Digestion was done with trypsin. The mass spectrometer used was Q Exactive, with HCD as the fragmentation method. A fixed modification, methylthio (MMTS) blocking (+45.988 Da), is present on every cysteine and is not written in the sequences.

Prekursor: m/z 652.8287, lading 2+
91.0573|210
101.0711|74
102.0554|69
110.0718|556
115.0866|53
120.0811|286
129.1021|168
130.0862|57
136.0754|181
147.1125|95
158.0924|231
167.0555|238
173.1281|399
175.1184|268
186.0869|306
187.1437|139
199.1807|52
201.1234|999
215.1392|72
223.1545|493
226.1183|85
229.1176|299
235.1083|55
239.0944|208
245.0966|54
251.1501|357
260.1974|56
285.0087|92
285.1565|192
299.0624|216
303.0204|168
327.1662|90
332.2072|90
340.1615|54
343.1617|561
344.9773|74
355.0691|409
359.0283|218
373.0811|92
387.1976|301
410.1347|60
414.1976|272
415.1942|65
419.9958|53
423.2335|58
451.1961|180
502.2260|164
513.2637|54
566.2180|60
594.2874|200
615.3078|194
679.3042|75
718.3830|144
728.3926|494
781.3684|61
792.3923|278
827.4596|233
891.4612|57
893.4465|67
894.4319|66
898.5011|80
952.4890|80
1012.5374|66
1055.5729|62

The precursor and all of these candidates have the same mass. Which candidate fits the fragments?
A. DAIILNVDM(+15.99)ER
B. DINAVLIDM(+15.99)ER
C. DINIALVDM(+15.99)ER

B

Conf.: 0.99
Fragment annotation: a2 = 201.1234 | b3 = 343.1617 | y6-64 = 728.3926 | y3-64 = 387.1976 | b2 = 229.1176 | y6 = 792.3923 | b4 = 414.1976 | y1 = 175.1184 | y7-64 = 827.4596 | y1-17 = 158.0924 | y5-64 = 615.3078 | int(NAV) = 285.1565 | y3 = 451.1961 | y4-64 = 502.2260 | y8-64 = 898.5011 | y5 = 679.3042 | imm(E) = 102.0554 | y9-64 = 1012.5374 | y4 = 566.2180 | y7 = 891.4612 | b5 = 513.2637 | y5^2+ = 340.1615